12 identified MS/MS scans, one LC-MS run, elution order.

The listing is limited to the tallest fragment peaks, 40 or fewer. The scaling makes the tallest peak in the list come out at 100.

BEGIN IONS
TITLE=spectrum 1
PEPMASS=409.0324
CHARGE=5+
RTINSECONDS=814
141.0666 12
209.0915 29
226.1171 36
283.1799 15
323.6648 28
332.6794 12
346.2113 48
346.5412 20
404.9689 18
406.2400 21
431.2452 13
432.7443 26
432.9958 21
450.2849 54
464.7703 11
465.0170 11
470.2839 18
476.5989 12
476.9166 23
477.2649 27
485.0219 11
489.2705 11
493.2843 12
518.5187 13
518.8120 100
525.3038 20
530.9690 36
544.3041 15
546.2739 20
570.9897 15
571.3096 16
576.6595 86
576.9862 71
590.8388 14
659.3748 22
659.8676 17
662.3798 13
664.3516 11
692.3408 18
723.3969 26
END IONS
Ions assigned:
- y7++, 470.2839
- y8++ +P, 518.8120
- y8+++, 346.2113
- y11++ +SGH, 659.3748
- y12++ +Q, 723.3969
- y13+++ +K, 525.3038
- y15+++ +PG, 576.6595
- b15+++, 544.3041
- b5-NH3++, 226.1171
- internal KPG, 283.1799
- y8+++ 13C, 346.5412
- y15+++ 13C, 576.9862
- y11++ 13C, 659.8676
Proposed sequence: ANKPGKQSGHPKFPRVRH (confidence 90%)
Formula: C90H145N33O22
Explained intensity: 49%

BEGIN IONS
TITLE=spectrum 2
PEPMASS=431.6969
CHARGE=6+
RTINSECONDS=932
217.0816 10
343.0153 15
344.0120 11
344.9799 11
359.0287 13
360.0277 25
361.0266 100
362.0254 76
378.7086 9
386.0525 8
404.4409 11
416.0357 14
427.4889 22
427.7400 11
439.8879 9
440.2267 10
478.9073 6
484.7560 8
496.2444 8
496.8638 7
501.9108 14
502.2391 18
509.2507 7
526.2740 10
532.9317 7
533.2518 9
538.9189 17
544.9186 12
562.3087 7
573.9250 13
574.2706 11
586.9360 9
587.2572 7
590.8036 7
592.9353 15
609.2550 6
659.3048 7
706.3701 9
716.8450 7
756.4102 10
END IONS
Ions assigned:
- y4+, 440.2267
- y7+ +STK, 756.4102
- y7++, 378.7086
- y10++ +GTH, 526.2740
- y11++ +E, 590.8036
- y12++ +H, 659.3048
- y12+++, 439.8879
- y13++ +D, 716.8450
- y14+++ +A, 501.9108
- y15+++ +E, 544.9186
- y16+++ +S, 573.9250
- y17+++ +G, 592.9353
- b5+, 609.2550
- y14+++ 13C, 502.2391
Proposed sequence: YKMADEAGSEADHEGTHSTKRGHA (confidence 90%)
Formula: C105H161N35O40S
Explained intensity: 25%

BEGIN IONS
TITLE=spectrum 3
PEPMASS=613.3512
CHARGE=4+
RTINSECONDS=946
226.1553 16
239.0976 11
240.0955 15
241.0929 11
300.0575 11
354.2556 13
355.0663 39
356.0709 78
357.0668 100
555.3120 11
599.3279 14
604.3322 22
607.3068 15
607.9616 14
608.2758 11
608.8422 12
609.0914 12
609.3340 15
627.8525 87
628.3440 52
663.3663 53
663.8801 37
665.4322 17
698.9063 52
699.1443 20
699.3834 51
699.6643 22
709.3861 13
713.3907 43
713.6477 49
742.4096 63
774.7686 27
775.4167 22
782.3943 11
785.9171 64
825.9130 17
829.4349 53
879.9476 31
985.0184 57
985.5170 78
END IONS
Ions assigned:
- y6+, 663.3663
- y11++, 627.8525
- y13++ +AA, 698.9063
- y14++ +S, 742.4096
- y15++ +S, 785.9171
- y16++ +S, 829.4349
- y17++ +T, 879.9476
- y19++ +PL, 985.0184
- y22+++ +PKK, 774.7686
- b2+ +KP, 226.1553
- b3+ +K, 354.2556
- precursor-H2O++++, 608.8422
- precursor-NH3++++, 609.0914
- internal PKKPLT, 665.4322
- precursor-NH3++++ 13C, 609.3340
- y11++ 13C, 628.3440
- y19++ 13C, 985.5170
Proposed sequence: KPKKPLTSSSAAPQRPISTQRTA (confidence 99%)
Formula: C105H184N34O33
Explained intensity: 52%

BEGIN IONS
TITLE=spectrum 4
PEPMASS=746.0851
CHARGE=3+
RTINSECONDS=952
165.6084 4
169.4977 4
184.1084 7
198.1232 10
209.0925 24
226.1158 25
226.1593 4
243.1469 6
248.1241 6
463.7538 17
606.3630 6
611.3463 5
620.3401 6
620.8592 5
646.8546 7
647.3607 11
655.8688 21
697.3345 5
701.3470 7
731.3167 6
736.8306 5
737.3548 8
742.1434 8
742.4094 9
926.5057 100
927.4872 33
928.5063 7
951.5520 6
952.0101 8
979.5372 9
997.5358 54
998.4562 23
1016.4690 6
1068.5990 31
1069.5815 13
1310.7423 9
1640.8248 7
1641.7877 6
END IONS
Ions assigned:
- y2+ +TQ, 248.1241
- y8+, 926.5057
- y8++, 463.7538
- y9+ +A, 997.5358
- y10+ +A, 1068.5990
- y16+, 1640.8248
- b2+ +NK, 243.1469
- b12++, 620.3401
- b13+ +A, 1310.7423
- b13++, 655.8688
- b18++, 951.5520
- y9-H2O+, 979.5372
- b2-NH3+, 226.1158
- b12-H2O++, 611.3463
- b13-H2O++, 646.8546
- b13-NH3++, 647.3607
- internal KP, 226.1593
Proposed sequence: NKPKKPLTSSSAAPQRPISTQ (confidence 90%)
Formula: C96H166N30O31
Explained intensity: 61%

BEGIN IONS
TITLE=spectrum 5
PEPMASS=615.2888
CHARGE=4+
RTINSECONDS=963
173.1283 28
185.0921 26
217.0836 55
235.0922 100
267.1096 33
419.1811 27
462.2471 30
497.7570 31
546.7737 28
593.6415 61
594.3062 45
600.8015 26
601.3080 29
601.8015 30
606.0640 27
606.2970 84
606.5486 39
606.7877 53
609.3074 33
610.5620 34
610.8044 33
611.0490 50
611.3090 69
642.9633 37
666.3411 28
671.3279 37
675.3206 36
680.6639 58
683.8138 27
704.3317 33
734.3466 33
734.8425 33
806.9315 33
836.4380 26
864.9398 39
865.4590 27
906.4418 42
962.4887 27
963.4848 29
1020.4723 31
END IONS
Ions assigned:
- y2+ +SE, 235.0922
- y4+ +PS, 419.1811
- y10++, 546.7737
- b8++, 462.2471
- b9++ +A, 497.7570
- b12++ +ENE, 683.8138
- b13++ +T, 734.3466
- b16++ +KSE, 906.4418
- b17+++ +D, 642.9633
- b18++ +L, 1020.4723
- b18+++, 680.6639
- y2-H2O+, 217.0836
- b12-NH3++, 675.3206
- precursor-H2O++++, 610.8044
- precursor-NH3++++, 611.0490
- precursor-NH3++++ 13C, 611.3090
- b13++ 13C, 734.8425
Proposed sequence: KVREGESHAENETKSEDLPSSE (confidence 90%)
Formula: C99H160N30O43
Explained intensity: 47%

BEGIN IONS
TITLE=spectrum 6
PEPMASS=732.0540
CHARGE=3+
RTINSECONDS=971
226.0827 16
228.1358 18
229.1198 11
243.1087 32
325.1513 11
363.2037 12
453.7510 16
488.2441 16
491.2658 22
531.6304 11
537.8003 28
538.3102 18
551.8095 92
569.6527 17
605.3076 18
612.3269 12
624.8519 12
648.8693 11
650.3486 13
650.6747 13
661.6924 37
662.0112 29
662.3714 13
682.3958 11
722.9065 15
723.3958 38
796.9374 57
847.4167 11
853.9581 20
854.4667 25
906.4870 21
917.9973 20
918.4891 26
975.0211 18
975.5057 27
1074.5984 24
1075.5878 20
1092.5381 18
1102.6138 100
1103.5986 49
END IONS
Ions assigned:
- y4+, 488.2441
- y10+, 1092.5381
- b7+, 906.4870
- b7++, 453.7510
- b9+ +PV, 1102.6138
- b9++, 551.8095
- b11++ +PP, 648.8693
- b14++ +PAQ, 796.9374
- b15++ +N, 853.9581
- b16++ +Q, 917.9973
- b17++ +N, 975.0211
- y2-H2O+, 228.1358
- y2-NH3+, 229.1198
- internal QN, 243.1087
- internal PPPA, 363.2037
- internal KQHP, 491.2658
- internal PPPAQN, 605.3076
- b15++ 13C, 854.4667
- b16++ 13C, 918.4891
- b9+ 13C, 1103.5986
Proposed sequence: RVQEKQHPVPPPAQNQNQV (confidence 90%)
Formula: C94H152N32O29
Explained intensity: 62%

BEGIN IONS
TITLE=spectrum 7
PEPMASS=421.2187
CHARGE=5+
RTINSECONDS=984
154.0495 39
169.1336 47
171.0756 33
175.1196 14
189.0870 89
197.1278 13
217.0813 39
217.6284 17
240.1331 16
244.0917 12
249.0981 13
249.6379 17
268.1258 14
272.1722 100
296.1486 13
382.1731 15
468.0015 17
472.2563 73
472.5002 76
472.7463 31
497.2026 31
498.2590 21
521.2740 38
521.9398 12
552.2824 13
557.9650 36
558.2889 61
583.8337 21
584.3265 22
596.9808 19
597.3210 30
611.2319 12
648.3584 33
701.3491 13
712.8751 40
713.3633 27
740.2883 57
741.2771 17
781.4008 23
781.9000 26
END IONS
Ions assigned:
- y1+ +R, 175.1196
- y2+ +P, 272.1722
- y4+ +PE, 498.2590
- y4++, 249.6379
- y10++, 583.8337
- y11++ +E, 648.3584
- y12++ +E, 712.8751
- y13++ +H, 781.4008
- y13+++, 521.2740
- y15+++ +VQ, 596.9808
- b2+ +SE, 217.0813
- a2+, 189.0870
- precursor+++, 701.3491
- y10++ 13C, 584.3265
- y15+++ 13C, 597.3210
- y13++ 13C, 781.9000
Proposed sequence: SEPVQHEESIRKPSPEPR (confidence 99%)
Formula: C89H144N28O31
Explained intensity: 44%

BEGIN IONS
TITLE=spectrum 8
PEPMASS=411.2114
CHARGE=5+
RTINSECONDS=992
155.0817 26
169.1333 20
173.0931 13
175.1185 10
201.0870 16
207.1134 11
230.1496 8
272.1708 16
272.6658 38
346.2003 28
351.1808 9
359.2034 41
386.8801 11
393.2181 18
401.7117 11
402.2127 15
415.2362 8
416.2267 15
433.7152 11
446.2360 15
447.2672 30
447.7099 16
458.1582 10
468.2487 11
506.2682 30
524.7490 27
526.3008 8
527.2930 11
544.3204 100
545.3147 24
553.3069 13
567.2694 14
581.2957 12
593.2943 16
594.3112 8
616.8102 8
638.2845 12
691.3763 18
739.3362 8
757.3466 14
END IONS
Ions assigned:
- y4+, 447.2672
- y5+ +P, 544.3204
- y5++, 272.6658
- y6+ +F, 691.3763
- y6++, 346.2003
- y11+++, 386.8801
- b2+ +TK, 230.1496
- b3+ +E, 359.2034
- b4+ +S, 446.2360
- b7+ +SSH, 757.3466
- b8++ +H, 447.7099
- b10++ +PG, 524.7490
- b11++ +I, 581.2957
- b12++ +A, 616.8102
- y5-H2O+, 526.3008
- y5-NH3+, 527.2930
- y7-H2O++, 401.7117
- y7-NH3++, 402.2127
- b7-H2O+, 739.3362
- internal PG, 155.0817
- internal AE-CO, 173.0931
- internal AE, 201.0870
- internal PGIAE, 468.2487
- y5+ 13C, 545.3147
Proposed sequence: TKESSSHHPGIAEFPSRGK (confidence 99%)
Formula: C88H138N28O29
Explained intensity: 70%

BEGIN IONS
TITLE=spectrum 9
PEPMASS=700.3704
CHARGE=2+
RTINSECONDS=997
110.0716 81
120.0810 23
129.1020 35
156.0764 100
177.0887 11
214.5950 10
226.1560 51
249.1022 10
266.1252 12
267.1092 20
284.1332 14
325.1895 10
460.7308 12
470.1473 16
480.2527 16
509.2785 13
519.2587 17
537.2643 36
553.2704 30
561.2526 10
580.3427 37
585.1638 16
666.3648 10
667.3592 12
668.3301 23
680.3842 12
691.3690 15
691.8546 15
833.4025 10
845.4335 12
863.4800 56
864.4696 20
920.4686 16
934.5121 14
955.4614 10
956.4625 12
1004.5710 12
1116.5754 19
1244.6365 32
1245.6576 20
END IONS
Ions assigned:
- y1+ +H, 156.0764
- y2+ +Q, 284.1332
- y4+ +PV, 480.2527
- y8+, 863.4800
- y9+ +A, 934.5121
- y11++ +PK, 580.3427
- b5+, 537.2643
- b9+, 920.4686
- b9++, 460.7308
- b10++ +P, 509.2785
- b11+ +V, 1116.5754
- b12+ +Q, 1244.6365
- y2-H2O+, 266.1252
- y2-NH3+, 267.1092
- y8-H2O+, 845.4335
- b5-H2O+, 519.2587
- precursor-H2O++, 691.3690
- precursor-NH3++, 691.8546
- internal PK, 226.1560
- internal PVQ, 325.1895
- immonium H, 110.0716
- y8+ 13C, 864.4696
- b12+ 13C, 1245.6576
Proposed sequence: [Gln->pyro-Glu]-QEPKAPKASPVQH (confidence 99%)
Formula: C62H98N18O19
Explained intensity: 71%

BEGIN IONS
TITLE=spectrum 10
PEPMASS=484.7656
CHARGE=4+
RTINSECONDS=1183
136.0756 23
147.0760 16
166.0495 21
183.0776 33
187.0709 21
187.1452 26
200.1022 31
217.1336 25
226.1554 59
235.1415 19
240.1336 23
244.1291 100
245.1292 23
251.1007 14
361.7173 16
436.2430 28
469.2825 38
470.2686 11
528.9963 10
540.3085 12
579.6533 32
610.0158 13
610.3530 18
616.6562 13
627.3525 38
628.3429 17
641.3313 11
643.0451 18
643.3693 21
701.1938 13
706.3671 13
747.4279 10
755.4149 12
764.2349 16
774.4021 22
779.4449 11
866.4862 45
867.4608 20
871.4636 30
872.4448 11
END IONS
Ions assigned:
- y1+ +Q, 147.0760
- y2+ +P, 244.1291
- y4+ +PK, 469.2825
- y4++, 235.1415
- y5+ +A, 540.3085
- y6+ +S, 627.3525
- y7+ +F, 774.4021
- y8+ +P, 871.4636
- y8++, 436.2430
- y17+++, 579.6533
- b2+ +AQ, 200.1022
- b2-NH3+, 183.0776
- internal PF-CO, 217.1336
- internal PK, 226.1554
- internal PF, 245.1292
- internal PKPF, 470.2686
- internal PKPFSA, 628.3429
Proposed sequence: AQSGPVRSGPKPFSAPKPQ (confidence 90%)
Formula: C86H138N26O25
Explained intensity: 57%

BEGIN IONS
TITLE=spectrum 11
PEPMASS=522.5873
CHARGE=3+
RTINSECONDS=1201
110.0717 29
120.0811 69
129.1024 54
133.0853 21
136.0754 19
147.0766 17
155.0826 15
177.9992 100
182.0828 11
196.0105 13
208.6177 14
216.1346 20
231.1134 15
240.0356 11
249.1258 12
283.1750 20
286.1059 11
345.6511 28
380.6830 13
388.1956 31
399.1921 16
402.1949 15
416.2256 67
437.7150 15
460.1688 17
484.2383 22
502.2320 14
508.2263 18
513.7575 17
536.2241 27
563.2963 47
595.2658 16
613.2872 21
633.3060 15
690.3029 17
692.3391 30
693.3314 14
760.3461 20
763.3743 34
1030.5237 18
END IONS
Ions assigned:
- y4+, 416.2256
- y4++, 208.6177
- y5+ +F, 563.2963
- y6+ +E, 692.3391
- y7+ +A, 763.3743
- y10+ +PGI, 1030.5237
- b5+, 536.2241
- b7+ +PG, 690.3029
- b7++, 345.6511
- b8++ +I, 402.1949
- b9++ +A, 437.7150
- b10++ +E, 502.2320
- y4-NH3+, 399.1921
- a2+, 147.0766
- a5+, 508.2263
- internal PG, 155.0826
- immonium H, 110.0717
- immonium F, 120.0811
- y6+ 13C, 693.3314
Proposed sequence: SSSHHPGIAEFPSRG (confidence 90%)
Formula: C67H100N22O22
Explained intensity: 51%

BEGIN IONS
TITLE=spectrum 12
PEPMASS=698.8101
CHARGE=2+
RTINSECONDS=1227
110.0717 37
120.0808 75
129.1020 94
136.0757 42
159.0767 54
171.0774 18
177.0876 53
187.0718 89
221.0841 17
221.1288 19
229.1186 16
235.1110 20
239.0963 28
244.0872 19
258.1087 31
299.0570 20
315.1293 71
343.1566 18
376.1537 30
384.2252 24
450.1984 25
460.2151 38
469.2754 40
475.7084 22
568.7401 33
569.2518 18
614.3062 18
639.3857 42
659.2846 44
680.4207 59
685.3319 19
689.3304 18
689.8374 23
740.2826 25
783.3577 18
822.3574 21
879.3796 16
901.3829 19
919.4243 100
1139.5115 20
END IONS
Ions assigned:
- y6++, 343.1566
- y7+ +H, 822.3574
- y8+ +P, 919.4243
- y8++, 460.2151
- y10+ +GY, 1139.5115
- b2+ +DA, 187.0718
- b3+ +A, 258.1087
- b4+ +G, 315.1293
- b11++, 568.7401
- a2+, 159.0767
- internal DL, 229.1186
- internal PHATHD, 659.2846
- immonium H, 110.0717
- immonium Y, 136.0757
- b11++ 13C, 569.2518
Proposed sequence: DAAGYPHATHDLE (confidence 99%)
Formula: C60H85N17O22
Explained intensity: 45%

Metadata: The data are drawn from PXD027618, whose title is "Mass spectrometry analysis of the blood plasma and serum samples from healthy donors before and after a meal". Source species: Homo sapiens. Sample conditions: material: blood serum; clinical group: healthy; extract: endogenous peptides (below 10 kDa ultrafiltrate, C18 desalted). Prep note: protease digestion skipped. Spectra were acquired on Q Exactive HF.